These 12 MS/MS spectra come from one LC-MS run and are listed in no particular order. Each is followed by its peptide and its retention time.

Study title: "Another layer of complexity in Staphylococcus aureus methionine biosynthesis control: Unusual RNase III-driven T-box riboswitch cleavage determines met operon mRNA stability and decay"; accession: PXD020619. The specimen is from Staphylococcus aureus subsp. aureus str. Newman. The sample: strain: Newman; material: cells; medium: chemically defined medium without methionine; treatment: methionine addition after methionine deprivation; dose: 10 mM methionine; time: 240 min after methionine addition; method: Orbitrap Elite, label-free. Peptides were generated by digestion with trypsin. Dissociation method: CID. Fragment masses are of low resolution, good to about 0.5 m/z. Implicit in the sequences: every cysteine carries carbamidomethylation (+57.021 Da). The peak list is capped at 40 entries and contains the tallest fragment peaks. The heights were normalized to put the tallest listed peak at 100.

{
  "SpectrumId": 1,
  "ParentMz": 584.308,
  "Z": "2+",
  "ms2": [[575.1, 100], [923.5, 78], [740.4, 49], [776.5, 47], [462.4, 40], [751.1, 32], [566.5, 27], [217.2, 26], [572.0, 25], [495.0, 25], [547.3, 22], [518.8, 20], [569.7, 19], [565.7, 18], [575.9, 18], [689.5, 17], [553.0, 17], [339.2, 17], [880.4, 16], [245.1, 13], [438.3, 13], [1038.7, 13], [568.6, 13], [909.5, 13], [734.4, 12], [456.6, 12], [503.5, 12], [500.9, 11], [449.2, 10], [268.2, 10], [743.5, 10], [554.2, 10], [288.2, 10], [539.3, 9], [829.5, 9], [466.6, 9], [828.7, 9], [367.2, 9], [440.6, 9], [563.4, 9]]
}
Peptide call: MLFSGEEVKK (confidence 99%)
Ions assigned:
m/z 217.2: a2
m/z 245.1: b2
m/z 462.4: y8++
m/z 503.5: y4
m/z 518.8: y9++
m/z 575.1: precursor-H2O++
m/z 689.5: y6
m/z 776.5: y7
m/z 923.5: y8
RT (min): 36.8

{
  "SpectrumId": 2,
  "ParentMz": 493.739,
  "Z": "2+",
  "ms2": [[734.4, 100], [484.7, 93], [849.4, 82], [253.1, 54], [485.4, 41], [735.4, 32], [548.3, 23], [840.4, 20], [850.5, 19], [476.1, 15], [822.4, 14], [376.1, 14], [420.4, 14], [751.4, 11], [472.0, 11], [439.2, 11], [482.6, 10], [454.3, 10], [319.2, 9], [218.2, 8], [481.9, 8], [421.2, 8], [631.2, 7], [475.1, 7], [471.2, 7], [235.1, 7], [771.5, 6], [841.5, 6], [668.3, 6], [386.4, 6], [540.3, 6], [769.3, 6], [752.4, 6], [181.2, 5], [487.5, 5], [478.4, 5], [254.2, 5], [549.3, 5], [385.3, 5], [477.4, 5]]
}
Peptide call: HDWTQTAK (confidence 99%)
Ions assigned:
m/z 218.2: y2
m/z 235.1: b2-H2O
m/z 253.1: b2
m/z 319.2: y3
m/z 439.2: b3
m/z 484.7: precursor-H2O++
m/z 540.3: b4
m/z 548.3: y5
m/z 549.3: y5 13C
m/z 668.3: b5
m/z 734.4: y6
m/z 735.4: y6 13C
m/z 751.4: b6-H2O
m/z 769.3: b6
m/z 822.4: b7-H2O
m/z 840.4: b7
m/z 841.5: b7 13C
m/z 849.4: y7
m/z 850.5: y7 13C
RT (min): 14.6

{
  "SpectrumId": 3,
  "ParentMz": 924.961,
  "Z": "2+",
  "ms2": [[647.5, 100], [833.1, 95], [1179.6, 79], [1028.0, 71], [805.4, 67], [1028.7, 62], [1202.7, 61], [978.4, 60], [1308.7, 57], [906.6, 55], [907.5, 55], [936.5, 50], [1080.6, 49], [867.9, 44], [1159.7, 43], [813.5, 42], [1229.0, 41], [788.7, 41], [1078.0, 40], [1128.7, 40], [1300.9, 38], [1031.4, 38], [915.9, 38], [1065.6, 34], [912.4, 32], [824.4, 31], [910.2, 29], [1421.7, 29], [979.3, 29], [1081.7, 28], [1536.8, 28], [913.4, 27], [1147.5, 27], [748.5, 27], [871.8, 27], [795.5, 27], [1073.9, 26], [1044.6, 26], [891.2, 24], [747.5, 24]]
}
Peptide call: AIKDIENEMGTPLFDR (confidence 99%)
Ions assigned:
m/z 647.5: y5
m/z 748.5: y6
m/z 805.4: y7
m/z 833.1: y14++
m/z 915.9: precursor-H2O++
m/z 936.5: y8
m/z 1044.6: b9
m/z 1065.6: y9
m/z 1179.6: y10
m/z 1202.7: b11
m/z 1308.7: y11
m/z 1421.7: y12
m/z 1536.8: y13
RT (min): 96.1

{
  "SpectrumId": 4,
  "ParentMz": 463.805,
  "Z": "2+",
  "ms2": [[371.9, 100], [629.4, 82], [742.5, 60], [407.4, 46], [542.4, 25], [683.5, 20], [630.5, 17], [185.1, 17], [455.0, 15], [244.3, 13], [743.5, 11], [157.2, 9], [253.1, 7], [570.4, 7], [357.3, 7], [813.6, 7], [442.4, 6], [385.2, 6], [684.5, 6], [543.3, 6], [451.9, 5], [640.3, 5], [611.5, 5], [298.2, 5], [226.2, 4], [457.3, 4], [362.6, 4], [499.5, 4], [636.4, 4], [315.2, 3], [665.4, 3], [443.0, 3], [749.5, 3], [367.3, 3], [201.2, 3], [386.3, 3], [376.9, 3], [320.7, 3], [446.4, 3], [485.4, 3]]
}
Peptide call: LAISGKLPK (confidence 99%)
Ions assigned:
m/z 157.2: a2
m/z 185.1: b2
m/z 226.2: y2-H2O
m/z 244.3: y2
m/z 298.2: b3
m/z 315.2: y6++
m/z 357.3: y3
m/z 367.3: b4-H2O
m/z 371.9: y7++
m/z 385.2: b4
m/z 407.4: y8++
m/z 442.4: b5
m/z 455.0: precursor-H2O++
m/z 485.4: y4
m/z 542.4: y5
m/z 543.3: y5 13C
m/z 570.4: b6
m/z 611.5: y6-H2O
m/z 629.4: y6
m/z 630.5: y6 13C
m/z 665.4: b7-H2O
m/z 683.5: b7
m/z 684.5: b7 13C
m/z 742.5: y7
m/z 743.5: y7 13C
m/z 813.6: y8
RT (min): 29.6

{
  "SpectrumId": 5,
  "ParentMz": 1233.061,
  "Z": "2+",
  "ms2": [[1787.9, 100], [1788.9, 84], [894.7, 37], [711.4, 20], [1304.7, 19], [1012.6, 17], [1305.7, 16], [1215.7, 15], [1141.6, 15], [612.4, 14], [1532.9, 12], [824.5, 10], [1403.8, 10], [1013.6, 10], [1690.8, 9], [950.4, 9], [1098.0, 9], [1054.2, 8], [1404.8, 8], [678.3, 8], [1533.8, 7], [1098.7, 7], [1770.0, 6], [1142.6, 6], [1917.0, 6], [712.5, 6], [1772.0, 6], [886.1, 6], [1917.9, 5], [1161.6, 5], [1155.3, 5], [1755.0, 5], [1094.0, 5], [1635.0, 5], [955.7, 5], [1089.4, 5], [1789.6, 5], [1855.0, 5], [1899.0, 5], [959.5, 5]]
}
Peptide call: GVNFMEPGTEVYEGMIVGEHNR (confidence 99%)
Ions assigned:
m/z 612.4: y5
m/z 678.3: b6
m/z 711.4: y6
m/z 712.5: y6 13C
m/z 824.5: y7
m/z 894.7: y16++
m/z 955.7: y8
m/z 1012.6: y9
m/z 1013.6: y9 13C
m/z 1098.0: y19++
m/z 1141.6: y10
m/z 1142.6: y10 13C
m/z 1155.3: y20++
m/z 1161.6: b11
m/z 1304.7: y11
m/z 1305.7: y11 13C
m/z 1403.8: y12
m/z 1404.8: y12 13C
m/z 1532.9: y13
m/z 1533.8: y13 13C
m/z 1690.8: y15
m/z 1755.0: b16
m/z 1770.0: y16-H2O
m/z 1787.9: y16
m/z 1788.9: y16 13C
m/z 1899.0: y17-H2O
m/z 1917.0: y17
m/z 1917.9: y17 13C
RT (min): 104.9

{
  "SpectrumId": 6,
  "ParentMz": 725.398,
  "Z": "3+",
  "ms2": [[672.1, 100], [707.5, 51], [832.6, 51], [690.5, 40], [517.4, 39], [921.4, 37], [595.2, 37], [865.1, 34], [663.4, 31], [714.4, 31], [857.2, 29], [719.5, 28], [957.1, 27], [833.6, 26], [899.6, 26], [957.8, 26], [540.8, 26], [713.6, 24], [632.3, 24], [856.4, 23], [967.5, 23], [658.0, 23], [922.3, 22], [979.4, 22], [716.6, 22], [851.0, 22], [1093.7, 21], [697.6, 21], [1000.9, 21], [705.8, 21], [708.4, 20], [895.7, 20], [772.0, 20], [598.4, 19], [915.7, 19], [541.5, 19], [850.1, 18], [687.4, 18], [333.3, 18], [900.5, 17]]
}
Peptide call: LQQEKVELLNFISDAIASR (confidence 99%)
Ions assigned:
m/z 333.3: y3
m/z 517.4: y5
m/z 541.5: b9++
m/z 598.4: b10++
m/z 632.3: y6
m/z 672.1: b11++
m/z 719.5: y7
m/z 772.0: b13++
m/z 832.6: y8
m/z 833.6: y8 13C
m/z 865.1: b15++
m/z 921.4: b16++
m/z 957.1: b17++
m/z 967.5: y17++
m/z 1000.9: b18++
m/z 1093.7: y10
RT (min): 131.2

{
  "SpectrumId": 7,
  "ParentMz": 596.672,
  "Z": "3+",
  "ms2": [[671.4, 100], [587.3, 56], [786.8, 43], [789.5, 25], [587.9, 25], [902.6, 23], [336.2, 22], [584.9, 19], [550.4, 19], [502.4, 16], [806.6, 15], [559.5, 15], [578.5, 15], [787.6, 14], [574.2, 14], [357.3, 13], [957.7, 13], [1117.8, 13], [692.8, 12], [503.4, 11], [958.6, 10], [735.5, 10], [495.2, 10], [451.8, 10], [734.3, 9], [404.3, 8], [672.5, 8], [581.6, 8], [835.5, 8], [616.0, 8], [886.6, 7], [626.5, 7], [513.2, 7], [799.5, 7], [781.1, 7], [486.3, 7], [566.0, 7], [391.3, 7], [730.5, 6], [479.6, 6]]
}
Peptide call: KAAEILYISQPAVTQR (confidence 99%)
Ions assigned:
m/z 336.2: y6++
m/z 404.3: y3
m/z 451.8: b8++
m/z 495.2: b9++ or b5-H2O
m/z 513.2: b5
m/z 550.4: b10-H2O++
m/z 559.5: b10++
m/z 574.2: y5
m/z 626.5: b6
m/z 671.4: y6
m/z 672.5: y6 13C
m/z 692.8: b13++
m/z 789.5: b7
m/z 799.5: y7
m/z 886.6: y8
m/z 902.6: b8
m/z 1117.8: b10
RT (min): 63.8

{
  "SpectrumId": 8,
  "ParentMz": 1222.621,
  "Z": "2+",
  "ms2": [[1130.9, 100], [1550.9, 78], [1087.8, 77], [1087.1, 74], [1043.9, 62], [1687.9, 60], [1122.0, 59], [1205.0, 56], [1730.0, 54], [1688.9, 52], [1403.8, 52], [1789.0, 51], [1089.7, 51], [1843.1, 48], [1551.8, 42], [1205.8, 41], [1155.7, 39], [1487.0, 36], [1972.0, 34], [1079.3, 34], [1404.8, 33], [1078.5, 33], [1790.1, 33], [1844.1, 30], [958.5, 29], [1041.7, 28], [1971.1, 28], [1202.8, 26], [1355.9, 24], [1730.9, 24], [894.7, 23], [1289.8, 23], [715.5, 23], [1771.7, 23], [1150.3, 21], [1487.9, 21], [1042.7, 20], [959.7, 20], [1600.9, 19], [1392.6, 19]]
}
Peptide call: IASPSSITHFNSLMNEIQNNVK (confidence 99%)
Ions assigned:
m/z 715.5: y6
m/z 894.7: b9
m/z 958.5: y8
m/z 959.7: y8 13C
m/z 1041.7: b10
m/z 1042.7: b10 13C
m/z 1087.1: y19++
m/z 1089.7: y9
m/z 1130.9: y20++
m/z 1155.7: b11
m/z 1202.8: y10
m/z 1289.8: y11
m/z 1355.9: b13
m/z 1403.8: y12
m/z 1404.8: y12 13C
m/z 1487.0: b14
m/z 1487.9: b14 13C
m/z 1550.9: y13
m/z 1551.8: y13 13C
m/z 1600.9: b15
m/z 1687.9: y14
m/z 1688.9: y14 13C
m/z 1730.0: b16
m/z 1730.9: b16 13C
m/z 1789.0: y15
m/z 1790.1: y15 13C
m/z 1843.1: b17
m/z 1844.1: b17 13C
m/z 1971.1: b18
m/z 1972.0: b18 13C
RT (min): 100.4

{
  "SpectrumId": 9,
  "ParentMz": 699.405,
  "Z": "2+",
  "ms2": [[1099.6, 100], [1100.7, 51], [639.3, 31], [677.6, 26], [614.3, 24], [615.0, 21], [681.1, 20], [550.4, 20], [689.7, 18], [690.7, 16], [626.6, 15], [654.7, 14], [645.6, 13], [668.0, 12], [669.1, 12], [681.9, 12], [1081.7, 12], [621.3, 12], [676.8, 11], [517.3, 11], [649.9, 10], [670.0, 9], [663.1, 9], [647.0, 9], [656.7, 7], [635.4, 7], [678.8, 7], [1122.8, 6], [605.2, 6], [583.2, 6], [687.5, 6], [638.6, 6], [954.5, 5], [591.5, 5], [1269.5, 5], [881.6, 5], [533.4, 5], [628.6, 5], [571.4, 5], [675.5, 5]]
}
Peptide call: VAKPEVEKIQEK (confidence 99%)
Ions assigned:
m/z 517.3: y4
m/z 550.4: y9++
m/z 614.3: y10++
m/z 626.6: b11++
m/z 628.6: y5-NH3
m/z 645.6: y5
m/z 649.9: y11++
m/z 881.6: b8
m/z 1081.7: y9-H2O
m/z 1099.6: y9
m/z 1100.7: y9 13C
m/z 1122.8: b10
RT (min): 16.1

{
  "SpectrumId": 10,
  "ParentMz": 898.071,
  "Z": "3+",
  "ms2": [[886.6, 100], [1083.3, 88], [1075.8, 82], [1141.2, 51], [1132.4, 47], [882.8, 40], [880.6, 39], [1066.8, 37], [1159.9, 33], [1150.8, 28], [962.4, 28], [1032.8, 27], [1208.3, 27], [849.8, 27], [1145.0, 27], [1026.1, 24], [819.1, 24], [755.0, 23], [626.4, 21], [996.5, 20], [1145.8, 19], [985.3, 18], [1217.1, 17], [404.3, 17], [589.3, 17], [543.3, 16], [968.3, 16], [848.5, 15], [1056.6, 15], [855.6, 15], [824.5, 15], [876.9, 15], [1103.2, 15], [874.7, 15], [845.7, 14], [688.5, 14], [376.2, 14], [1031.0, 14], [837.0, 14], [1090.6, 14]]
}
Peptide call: LNALMGTGGLQQCGNSQNCVNACPK (confidence 99%)
Ions assigned:
m/z 404.3: y3
m/z 543.3: b5
m/z 589.3: y5
m/z 688.5: y6
m/z 755.0: y13++
m/z 819.1: y14++
m/z 848.5: y7
m/z 882.8: y15++
m/z 962.4: y8
m/z 968.3: y17++
m/z 996.5: y18++
m/z 1056.6: b11
m/z 1075.8: y20++
m/z 1090.6: y9
m/z 1141.2: y21++
m/z 1145.0: b22++
RT (min): 66.3

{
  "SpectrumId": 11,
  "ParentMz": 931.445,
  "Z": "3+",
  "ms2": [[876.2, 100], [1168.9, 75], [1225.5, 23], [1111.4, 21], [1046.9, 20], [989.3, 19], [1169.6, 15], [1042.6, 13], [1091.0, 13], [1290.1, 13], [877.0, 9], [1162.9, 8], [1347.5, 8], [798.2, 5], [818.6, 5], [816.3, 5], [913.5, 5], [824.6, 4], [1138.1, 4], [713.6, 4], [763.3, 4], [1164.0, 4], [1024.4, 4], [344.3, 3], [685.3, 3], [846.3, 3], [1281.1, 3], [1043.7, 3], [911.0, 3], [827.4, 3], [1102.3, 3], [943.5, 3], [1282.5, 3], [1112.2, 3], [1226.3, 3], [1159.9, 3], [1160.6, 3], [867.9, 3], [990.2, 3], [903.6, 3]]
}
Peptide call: VDEIDEDLLPEVENRVENEFNFK (confidence 99%)
Ions assigned:
m/z 344.3: b3
m/z 713.6: y11++
m/z 816.3: b7
m/z 827.4: y13++
m/z 876.2: y14++
m/z 989.3: y16++ or b17-H2O++
m/z 1042.6: b9
m/z 1043.7: b9 13C
m/z 1046.9: y17++
m/z 1111.4: y18++
m/z 1168.9: y19++
m/z 1225.5: y20++
m/z 1290.1: y21++
RT (min): 144.1

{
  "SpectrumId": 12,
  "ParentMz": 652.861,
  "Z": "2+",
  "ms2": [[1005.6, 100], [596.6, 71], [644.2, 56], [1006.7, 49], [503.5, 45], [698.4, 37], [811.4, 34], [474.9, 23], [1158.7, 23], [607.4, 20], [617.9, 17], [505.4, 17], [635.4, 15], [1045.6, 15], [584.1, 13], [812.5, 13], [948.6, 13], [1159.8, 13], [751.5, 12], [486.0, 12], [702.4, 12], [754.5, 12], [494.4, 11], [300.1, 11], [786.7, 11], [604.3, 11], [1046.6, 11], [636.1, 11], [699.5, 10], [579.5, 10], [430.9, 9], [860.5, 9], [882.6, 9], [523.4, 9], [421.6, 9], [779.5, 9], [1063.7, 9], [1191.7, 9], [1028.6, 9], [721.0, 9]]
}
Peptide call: IWGHLFQYIK (confidence 99%)
Ions assigned:
m/z 300.1: b2
m/z 474.9: y7++
m/z 494.4: b4
m/z 503.5: y8++
m/z 523.4: b8++
m/z 596.6: y9++
m/z 607.4: b5
m/z 644.2: precursor-H2O++
m/z 698.4: y5
m/z 699.5: y5 13C
m/z 754.5: b6
m/z 811.4: y6
m/z 812.5: y6 13C
m/z 882.6: b7
m/z 948.6: y7
m/z 1005.6: y8
m/z 1006.7: y8 13C
m/z 1028.6: b8-NH3
m/z 1045.6: b8
m/z 1046.6: b8 13C
m/z 1158.7: b9
m/z 1159.8: b9 13C
m/z 1191.7: y9
RT (min): 85.3